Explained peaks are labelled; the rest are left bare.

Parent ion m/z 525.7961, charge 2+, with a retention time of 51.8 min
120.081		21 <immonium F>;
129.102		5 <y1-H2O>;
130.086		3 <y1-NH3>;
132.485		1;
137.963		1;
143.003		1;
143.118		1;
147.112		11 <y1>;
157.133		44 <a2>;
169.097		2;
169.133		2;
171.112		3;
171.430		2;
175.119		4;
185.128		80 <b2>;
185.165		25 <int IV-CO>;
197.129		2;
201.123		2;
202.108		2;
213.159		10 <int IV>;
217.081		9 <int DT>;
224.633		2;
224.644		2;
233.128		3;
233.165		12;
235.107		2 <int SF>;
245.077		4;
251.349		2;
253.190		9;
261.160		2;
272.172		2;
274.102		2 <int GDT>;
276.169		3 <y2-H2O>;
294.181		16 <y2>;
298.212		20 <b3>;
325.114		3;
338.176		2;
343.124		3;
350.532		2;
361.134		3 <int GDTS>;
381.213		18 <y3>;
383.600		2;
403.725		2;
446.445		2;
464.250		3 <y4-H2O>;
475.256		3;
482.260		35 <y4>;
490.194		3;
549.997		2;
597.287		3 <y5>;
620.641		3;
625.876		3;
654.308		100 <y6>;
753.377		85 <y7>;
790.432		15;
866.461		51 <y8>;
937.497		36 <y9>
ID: IAIVGDTSFK
P(correct): 99%
PTMs: none; Backbone bonds with an ion: 9 of 9; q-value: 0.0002; From protein: Pyruvate, phosphate dikinase (THSYN_04510, A0A2K8U4G1); Protein positions: 487-496; Taxon: Candidatus Thiodictyon; Stretches of unproven order: none

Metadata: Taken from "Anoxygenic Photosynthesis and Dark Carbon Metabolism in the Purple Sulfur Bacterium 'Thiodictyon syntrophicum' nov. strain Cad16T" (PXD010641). The sample is from Candidatus Thiodictyon syntrophicum str. Cad16. Recorded for this sample: strain: Cad16T; genome: GCA_002813775.1; material: cells from in situ dialysis bag culture; medium: autotrophic Pfennig's medium II; setting: Lake Cadagno chemocline, in situ. The protease used was trypsin. Spectra were acquired by HCD fragmentation; the instrument was Q Exactive.